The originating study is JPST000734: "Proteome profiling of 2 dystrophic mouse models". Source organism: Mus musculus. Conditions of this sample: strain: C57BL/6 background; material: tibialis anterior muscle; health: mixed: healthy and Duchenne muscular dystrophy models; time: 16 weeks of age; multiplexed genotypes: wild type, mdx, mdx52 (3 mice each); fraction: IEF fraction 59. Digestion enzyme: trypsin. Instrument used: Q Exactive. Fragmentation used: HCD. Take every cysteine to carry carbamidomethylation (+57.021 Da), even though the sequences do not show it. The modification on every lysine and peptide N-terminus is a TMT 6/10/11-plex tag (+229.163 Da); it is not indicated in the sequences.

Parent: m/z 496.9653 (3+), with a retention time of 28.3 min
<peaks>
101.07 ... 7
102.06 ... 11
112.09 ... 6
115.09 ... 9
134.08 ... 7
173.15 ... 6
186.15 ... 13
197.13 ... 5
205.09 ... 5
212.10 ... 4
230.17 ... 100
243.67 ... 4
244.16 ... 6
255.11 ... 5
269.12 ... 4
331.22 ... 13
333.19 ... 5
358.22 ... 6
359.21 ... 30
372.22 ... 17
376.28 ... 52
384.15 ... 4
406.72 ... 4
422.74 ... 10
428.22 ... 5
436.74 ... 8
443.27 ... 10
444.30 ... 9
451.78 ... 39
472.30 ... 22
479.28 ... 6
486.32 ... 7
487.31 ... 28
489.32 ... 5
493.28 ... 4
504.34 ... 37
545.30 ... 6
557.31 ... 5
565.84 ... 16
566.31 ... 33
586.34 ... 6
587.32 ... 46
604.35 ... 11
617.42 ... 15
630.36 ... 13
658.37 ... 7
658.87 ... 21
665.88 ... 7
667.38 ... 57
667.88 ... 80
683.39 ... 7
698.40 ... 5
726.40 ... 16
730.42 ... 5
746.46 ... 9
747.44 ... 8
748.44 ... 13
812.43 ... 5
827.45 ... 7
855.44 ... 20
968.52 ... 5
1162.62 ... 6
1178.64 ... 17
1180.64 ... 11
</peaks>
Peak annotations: 101.07 = immonium Q, 102.06 = immonium E, 112.09 = immonium R-NH3, 230.17 = intact tag, 244.16 = y2-NH3++, 331.22 = a1, 359.21 = b1, 372.22 = b4++, 376.28 = y1, 428.22 = b5-NH3++, 436.74 = b5++, 443.27 = y5-NH3++, 444.30 = a2, 451.78 = y5++, 472.30 = b2, 486.32 = y2-H2O, 487.31 = y2-NH3, 493.28 = b6++, 504.34 = y2, 557.31 = b7++, 565.84 = y7++, 587.32 = b3, 617.42 = y3, 726.40 = b4-NH3, 746.46 = y4, 855.44 = b5-NH3, 968.52 = b6-NH3
Candidate peptides:
#1 EIDRELQK: 99%
Modified residues: only the fixed ones; Formula: C59[13C]8H115N15[15N]2O20; Share of listed intensity explained: 56%; Bond coverage: 7 of 7; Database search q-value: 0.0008; Protein: Dystrophin (Dmd, P11531); Residues: 1916-1923; Species: Mus musculus; Residues the ladder does not order: none